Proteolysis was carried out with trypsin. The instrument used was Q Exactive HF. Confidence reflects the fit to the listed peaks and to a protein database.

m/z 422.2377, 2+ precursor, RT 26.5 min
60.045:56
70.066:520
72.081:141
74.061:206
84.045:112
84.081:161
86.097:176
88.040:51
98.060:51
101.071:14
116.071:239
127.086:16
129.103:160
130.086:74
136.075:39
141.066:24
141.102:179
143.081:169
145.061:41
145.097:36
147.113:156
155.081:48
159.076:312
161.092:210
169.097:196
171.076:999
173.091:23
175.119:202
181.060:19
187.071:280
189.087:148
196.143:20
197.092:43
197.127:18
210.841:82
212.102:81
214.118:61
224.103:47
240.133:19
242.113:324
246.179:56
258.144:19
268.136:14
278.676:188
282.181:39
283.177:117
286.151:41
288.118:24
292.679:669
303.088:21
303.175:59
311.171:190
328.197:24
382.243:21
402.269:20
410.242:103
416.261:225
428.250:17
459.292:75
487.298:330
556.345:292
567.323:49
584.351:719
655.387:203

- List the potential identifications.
  STAPALQR, very high, 99%

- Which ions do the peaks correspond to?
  {"175.119": "y1", "303.175": "y2", "416.261": "y3", "487.298": "y4", "584.351": "y5", "292.679": "y5^2", "655.387": "y6", "328.197": "y6^2", "189.087": "b2", "286.151": "y2-NH3", "567.323": "y5-NH3", "171.076": "b2-H2O", "242.113": "b3-H2O", "60.045": "a1", "161.092": "a2", "141.102": "internal AP-CO", "145.097": "internal TA-CO", "155.081": "internal TA-H2O", "169.097": "internal AP", "173.091": "internal TA", "240.133": "internal APA", "282.181": "internal PAL", "410.242": "internal PALQ", "70.066": "immonium P", "74.061": "immonium T", "84.045": "immonium Q-NH3", "86.097": "immonium L/I", "101.071": "immonium Q"}